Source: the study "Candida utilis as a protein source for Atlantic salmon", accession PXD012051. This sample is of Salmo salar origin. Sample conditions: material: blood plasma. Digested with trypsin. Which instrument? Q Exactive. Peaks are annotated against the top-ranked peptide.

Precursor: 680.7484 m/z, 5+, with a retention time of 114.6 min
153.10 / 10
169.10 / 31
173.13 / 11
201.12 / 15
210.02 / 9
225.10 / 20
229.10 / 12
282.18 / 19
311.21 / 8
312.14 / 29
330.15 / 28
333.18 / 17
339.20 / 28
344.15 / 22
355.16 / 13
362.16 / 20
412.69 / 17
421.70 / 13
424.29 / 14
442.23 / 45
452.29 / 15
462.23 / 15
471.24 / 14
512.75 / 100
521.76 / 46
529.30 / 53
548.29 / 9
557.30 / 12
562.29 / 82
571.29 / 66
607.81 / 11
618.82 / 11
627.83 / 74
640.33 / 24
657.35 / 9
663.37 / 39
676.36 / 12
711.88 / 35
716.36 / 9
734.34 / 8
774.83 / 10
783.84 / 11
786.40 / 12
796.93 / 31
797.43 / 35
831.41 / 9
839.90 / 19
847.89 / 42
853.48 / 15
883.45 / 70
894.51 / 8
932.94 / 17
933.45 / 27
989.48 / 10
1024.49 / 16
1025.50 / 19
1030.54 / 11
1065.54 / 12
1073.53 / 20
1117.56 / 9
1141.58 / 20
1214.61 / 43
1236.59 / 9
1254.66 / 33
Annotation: none
Potential peptides: no reliable match
Measured neutral mass: 3398.706 Da